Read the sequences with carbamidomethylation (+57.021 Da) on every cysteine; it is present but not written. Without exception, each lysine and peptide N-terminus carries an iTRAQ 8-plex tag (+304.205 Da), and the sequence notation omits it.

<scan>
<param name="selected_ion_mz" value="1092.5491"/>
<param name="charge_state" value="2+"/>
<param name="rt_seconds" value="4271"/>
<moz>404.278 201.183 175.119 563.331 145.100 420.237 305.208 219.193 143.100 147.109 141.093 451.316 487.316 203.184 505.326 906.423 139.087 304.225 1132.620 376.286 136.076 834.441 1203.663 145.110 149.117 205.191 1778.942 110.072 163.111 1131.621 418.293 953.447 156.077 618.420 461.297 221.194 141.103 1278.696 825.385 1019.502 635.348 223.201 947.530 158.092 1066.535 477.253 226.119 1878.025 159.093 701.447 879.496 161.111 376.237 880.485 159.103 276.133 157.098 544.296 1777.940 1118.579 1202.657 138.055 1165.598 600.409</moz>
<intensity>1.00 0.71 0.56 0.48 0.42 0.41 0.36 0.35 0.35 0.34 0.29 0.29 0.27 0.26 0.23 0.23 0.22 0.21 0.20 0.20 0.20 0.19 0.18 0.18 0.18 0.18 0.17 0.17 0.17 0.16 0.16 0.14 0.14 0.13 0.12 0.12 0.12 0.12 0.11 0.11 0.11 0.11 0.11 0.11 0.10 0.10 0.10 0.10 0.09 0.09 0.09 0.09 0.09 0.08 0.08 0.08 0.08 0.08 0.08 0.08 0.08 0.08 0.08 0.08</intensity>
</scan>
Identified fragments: 136.076 imm. Y; 158.092 y1-NH3; 159.093 imm. W; 175.119 y1; 226.119 int. GAP; 420.237 b1; 477.253 b2; 635.348 a3; 825.385 y6; 906.423 b5; 953.447 y8; 1019.502 b6; 1066.535 y9; 1118.579 b7; 1165.598 y10; 1278.696 y11
Matches:
1. DGWQDIVIGAPQYFDR (very high)
PTMs: only the fixed ones
Monoisotopic mass: 2183.0954 Da
Matched intensity: 21%
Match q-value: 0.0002
Organism: Homo sapiens
Order taken from the database: W3-D5, G9-A10, P11-D15

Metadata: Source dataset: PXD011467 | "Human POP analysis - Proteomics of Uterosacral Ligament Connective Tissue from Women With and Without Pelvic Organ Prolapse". Source species: Homo sapiens. Protein cleavage by trypsin. Acquisition was done on Q Exactive.